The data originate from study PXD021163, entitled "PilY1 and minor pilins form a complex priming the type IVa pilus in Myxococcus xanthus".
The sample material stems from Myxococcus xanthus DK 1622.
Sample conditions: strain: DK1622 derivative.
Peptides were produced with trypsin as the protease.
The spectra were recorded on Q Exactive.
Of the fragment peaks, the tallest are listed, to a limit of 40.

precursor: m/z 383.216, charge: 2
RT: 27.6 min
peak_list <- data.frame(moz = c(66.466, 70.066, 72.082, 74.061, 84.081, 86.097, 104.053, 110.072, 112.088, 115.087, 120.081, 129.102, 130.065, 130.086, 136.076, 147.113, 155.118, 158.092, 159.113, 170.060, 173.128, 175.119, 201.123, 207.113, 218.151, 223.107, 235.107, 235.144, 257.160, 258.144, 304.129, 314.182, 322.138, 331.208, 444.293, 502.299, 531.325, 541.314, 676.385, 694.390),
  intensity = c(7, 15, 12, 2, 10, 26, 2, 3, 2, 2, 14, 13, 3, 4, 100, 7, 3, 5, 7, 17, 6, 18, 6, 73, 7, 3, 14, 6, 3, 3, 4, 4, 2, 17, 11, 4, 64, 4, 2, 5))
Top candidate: AYSLGVR (confidence 0.99)
Mods: none
Elemental formula: C34H56N10O10
Matched intensity: 74%
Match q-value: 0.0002
Source protein: Uncharacterized protein (MXAN_6333, Q1CYR5)
Position in protein: 84-90
Residues the ladder does not order: G5-V6
Peak labels: [(136.076, "immonium Y"), (207.113, "a2"), (531.325, "y5"), (86.097, "immonium L/I"), (175.119, "y1"), (331.208, "y3"), (235.107, "b2"), (72.082, "immonium V"), (444.293, "y4"), (201.123, "SL internal"), (173.128, "SL-CO internal"), (158.092, "y1-NH3"), (694.390, "y6"), (314.182, "y3-NH3"), (304.129, "b3-H2O"), (257.160, "y2-NH3"), (258.144, "SLG internal"), (112.088, "immonium R-NH3"), (322.138, "b3")]